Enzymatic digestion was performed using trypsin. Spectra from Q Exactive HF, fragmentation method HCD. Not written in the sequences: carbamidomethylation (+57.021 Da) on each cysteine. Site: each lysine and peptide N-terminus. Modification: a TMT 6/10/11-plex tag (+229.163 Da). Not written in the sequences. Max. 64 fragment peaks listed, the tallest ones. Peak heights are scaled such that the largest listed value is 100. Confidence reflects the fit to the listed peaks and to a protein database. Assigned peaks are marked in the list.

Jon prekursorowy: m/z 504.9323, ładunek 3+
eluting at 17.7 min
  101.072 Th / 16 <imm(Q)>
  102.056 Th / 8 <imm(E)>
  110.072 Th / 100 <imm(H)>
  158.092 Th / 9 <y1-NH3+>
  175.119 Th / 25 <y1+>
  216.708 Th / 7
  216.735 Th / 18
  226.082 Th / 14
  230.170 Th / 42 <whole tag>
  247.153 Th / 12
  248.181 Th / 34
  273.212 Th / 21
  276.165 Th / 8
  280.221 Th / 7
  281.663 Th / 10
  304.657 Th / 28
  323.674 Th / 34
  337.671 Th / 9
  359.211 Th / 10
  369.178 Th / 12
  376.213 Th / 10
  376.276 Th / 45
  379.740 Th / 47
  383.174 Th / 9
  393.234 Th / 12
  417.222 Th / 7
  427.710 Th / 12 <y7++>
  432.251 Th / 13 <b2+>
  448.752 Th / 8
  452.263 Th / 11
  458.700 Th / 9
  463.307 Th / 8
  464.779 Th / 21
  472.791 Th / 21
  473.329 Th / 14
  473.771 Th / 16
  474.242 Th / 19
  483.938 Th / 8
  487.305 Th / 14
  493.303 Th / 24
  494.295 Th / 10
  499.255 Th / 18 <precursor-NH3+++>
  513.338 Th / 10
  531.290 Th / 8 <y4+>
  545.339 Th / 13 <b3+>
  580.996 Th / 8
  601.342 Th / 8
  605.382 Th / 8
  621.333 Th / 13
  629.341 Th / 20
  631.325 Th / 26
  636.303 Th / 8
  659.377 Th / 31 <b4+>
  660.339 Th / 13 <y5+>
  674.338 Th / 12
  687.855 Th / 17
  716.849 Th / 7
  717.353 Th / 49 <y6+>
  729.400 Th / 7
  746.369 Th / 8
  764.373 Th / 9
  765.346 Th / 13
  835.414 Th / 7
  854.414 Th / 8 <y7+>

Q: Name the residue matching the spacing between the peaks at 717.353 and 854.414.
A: The two peaks differ by 137.061; this matches histidine (H), residue mass 137.059.

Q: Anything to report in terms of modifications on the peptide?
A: No, none.

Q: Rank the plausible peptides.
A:
#1 MALNHGEEQVR [secure]

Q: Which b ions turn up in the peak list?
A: b2, b3 and b4.

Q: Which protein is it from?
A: Phosphoglycerate mutase (Bpgm, Q7TP58), residues 103 to 113.

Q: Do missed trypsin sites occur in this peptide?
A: Zero.

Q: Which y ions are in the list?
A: y1, y4, y5, y6 and y7.